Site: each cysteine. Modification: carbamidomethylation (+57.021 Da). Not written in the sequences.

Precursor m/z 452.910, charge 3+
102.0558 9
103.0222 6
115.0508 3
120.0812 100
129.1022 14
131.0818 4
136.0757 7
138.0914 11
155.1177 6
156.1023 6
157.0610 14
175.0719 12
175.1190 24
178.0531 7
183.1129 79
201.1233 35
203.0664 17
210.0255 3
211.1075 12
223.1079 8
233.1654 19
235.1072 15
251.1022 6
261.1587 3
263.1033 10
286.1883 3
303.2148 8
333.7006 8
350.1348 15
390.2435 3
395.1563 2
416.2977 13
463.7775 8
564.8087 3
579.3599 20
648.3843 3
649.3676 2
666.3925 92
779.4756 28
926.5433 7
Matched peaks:
- y1, 175.1190
- y2, 303.2148
- y3, 416.2977
- y4, 579.3599
- y5, 666.3925
- y5++, 333.7006
- y6, 779.4756
- y6++, 390.2435
- y7, 926.5433
- y7++, 463.7775
- y9++, 564.8087
- y2-NH3, 286.1883
- y5-H2O, 648.3843
- y5-NH3, 649.3676
- b2-H2O, 211.1075
- a1, 102.0558
- a2, 201.1233
- internal-SD-CO, 175.0719
- internal-SD, 203.0664
- internal-SY-CO, 223.1079
- internal-FI-CO, 233.1654
- internal-DF-CO, 235.1072
- internal-SY, 251.1022
- internal-FI, 261.1587
- internal-DF, 263.1033
- internal-SDF, 350.1348
- immonium F, 120.0812
- immonium Y, 136.0757
Sequence: EVSDFISYLKR
Estimated probability: 99%
PTMs: none
Chemical formula: C62H97N15O19
Theoretical neutral mass: 1355.7085 Da
Matched intensity: 76%
Bonds covered: 8 of 10
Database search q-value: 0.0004
Precursor neutral mass: 1355.708 Da

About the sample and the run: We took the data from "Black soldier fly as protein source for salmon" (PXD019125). Taxonomy: Salmo salar. The sample: material: skin mucus; time: 7 weeks of feeding. Enzyme: trypsin. Spectra from Q Exactive, fragmentation method HCD.